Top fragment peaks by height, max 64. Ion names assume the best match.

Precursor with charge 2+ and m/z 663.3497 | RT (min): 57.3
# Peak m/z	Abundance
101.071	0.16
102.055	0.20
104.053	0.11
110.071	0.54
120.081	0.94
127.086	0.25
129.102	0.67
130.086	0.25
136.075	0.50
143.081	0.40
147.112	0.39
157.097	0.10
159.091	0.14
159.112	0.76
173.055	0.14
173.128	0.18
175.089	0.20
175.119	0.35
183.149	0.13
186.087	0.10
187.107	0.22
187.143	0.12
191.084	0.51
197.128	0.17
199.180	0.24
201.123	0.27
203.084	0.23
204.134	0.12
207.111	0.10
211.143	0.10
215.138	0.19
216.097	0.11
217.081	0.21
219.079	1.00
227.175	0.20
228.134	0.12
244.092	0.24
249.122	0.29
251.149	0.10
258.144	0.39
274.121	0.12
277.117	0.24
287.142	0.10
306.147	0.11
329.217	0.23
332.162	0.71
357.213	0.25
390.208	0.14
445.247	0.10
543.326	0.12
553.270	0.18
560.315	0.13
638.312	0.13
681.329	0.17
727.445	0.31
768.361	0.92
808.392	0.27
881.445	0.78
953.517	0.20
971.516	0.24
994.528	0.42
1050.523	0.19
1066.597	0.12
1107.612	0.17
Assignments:
- 175.119: y1
- 390.208: y3
- 553.270: y4
- 681.329: y5
- 768.361: y6
- 881.445: y7
- 994.528: y8
- 1107.612: y9
- 219.079: b2
- 332.162: b3
- 445.247: b4
- 191.084: a2
- 101.071: Q immonium
- 104.053: M immonium
- 136.075: Y immonium
Assignment: SMLLLSQYSQR, almost certain
Modifications: none; Formula: C57H96N16O18S; Precursor mass error: +3.0 ppm; Intensity explained: 35%; Bonds covered: 8 of 10; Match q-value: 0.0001; Source protein: Cullin-associated NEDD8-dissociated protein 1 (Cand1, Q9VKY2); Location: 254-264; Species: Drosophila melanogaster; Measured neutral mass: 1324.685 Da; Order not fixed by the main ion series: S1-M2, S9-Q10

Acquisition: The biological material was derived from Drosophila melanogaster. Digest: trypsin. The spectra come from Q Exactive, and fragmentation was by HCD.